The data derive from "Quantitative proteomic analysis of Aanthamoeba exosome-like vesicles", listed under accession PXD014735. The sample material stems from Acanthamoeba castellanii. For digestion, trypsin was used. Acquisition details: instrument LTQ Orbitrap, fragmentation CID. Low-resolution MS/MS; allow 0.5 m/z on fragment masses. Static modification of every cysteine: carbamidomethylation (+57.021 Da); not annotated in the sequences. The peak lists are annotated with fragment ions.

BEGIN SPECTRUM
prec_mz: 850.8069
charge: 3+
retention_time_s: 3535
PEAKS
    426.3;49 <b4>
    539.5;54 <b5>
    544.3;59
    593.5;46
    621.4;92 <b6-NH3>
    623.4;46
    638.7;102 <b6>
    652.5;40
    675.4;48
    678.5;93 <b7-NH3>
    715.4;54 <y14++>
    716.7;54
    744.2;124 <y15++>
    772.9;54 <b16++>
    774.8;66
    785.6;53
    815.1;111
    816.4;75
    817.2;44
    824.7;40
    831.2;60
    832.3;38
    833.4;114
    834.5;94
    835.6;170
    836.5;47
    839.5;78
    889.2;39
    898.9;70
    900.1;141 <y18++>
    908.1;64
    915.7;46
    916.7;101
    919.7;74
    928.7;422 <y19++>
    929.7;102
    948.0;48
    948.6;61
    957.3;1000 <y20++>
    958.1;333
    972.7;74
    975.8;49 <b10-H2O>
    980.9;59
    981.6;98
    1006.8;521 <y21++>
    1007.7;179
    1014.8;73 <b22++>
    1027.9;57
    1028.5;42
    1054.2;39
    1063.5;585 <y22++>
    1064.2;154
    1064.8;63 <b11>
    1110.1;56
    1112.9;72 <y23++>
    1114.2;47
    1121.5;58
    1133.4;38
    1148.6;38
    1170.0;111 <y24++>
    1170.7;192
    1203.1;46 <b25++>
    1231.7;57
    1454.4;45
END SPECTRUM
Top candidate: VLNVLVGGIQAGLAHTGAGDIATFQK
Probability: 99%
PTMs: none
Molecular formula: C114H188N32O34
Calculated monoisotopic mass: 2549.3966 Da
Share of listed intensity explained: 52%
Cleavages seen: 12 of 25
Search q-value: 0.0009
From protein: Inosine5'-monophosphate dehydrogenase (ACA1_376800, L8HGD4)
Residues: 493-518
Measured neutral mass: 2549.399 Da
Order taken from the database: V1-L2, I9-A11, L13-T16, G17-A22, T23-Q25